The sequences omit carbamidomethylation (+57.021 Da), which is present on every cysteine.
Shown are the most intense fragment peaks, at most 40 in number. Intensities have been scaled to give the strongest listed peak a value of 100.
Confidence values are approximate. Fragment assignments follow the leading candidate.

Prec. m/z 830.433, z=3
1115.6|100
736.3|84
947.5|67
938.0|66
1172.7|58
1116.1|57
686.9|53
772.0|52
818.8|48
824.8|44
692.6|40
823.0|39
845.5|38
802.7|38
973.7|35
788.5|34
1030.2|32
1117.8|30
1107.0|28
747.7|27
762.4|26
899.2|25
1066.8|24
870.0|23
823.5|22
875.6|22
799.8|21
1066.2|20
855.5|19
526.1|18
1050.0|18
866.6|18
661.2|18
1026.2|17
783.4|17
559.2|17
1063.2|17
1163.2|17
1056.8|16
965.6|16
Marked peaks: y9 947.5; y14²⁺ 686.9; b10 1117.8; b15²⁺ 772.0; b16²⁺ 845.5; b18²⁺ 938.0; b19²⁺ 973.7; b21²⁺ 1066.2; b22²⁺ 1115.6; b22-H2O²⁺ 1107.0; y15²⁺ or b14²⁺ 736.3; p-H2O³⁺ 824.8
Putative IDs: {"ELHDLDPVVVPGLSAFNAANAVLK": "probable"}
Chemical formula: C113H181N29O34
Monoisotopic mass: 2488.3326 Da
Backbone bonds with an ion: 7 of 23
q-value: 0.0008
Protein: Tetrapyrrole methylase (dnm_086630, A0A975GSZ6)
Precursor neutral mass: 2488.277 Da
Order not fixed by the main ion series: E1-V10, P11-A15, N17-A18, N20-A21, L23-K24

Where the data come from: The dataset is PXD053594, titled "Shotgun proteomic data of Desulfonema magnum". Origin (species): Desulfonema magnum str. Montpellier. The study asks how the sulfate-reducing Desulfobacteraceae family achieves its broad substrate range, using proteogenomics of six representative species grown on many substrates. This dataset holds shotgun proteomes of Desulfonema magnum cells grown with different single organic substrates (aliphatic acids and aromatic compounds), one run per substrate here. Sample conditions: material: cells; medium: benzoate; extract: whole-cell lysate, in-solution tryptic digest (shotgun). Cleaved with trypsin. Mass spectrometer: Bruker Daltonics amaZon series. Fragment m/z values are accurate only to about 0.5.